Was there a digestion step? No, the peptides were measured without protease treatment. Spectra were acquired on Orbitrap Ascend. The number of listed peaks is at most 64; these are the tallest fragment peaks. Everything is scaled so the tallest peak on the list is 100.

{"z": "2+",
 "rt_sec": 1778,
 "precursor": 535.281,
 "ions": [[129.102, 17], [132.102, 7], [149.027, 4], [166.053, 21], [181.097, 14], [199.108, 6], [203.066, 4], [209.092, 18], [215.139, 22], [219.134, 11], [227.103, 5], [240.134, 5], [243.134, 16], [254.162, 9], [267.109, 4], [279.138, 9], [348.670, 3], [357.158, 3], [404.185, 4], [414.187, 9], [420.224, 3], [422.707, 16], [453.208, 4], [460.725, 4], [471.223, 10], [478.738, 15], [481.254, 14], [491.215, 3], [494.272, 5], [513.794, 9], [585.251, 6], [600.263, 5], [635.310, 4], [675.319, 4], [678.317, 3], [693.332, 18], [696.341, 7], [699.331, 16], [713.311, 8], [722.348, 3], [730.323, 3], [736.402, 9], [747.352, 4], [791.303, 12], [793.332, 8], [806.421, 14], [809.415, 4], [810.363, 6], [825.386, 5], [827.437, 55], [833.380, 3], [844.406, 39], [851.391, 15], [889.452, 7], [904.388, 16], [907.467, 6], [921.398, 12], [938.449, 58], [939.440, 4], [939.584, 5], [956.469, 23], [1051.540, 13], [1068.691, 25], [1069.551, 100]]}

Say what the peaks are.
132.102 y1 +L; 471.223 y4 +HSD; 600.263 y5 +E; 699.331 y6 +V; 956.469 y8 +EK; 478.738 y8^2+; 243.134 b2 +IE; 736.402 b6; 453.208 y4-H2O; 809.415 y7-H2O; 939.440 y8-NH3; 460.725 b8-H2O^2+; 215.139 a2; 1069.551 prec; 494.272 internal-KVEH

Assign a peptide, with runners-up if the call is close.
IEKVEHSDL (99%)

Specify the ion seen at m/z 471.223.
m/z 471.223, ion y4, the last 4 residues (HSDL), charge 1+.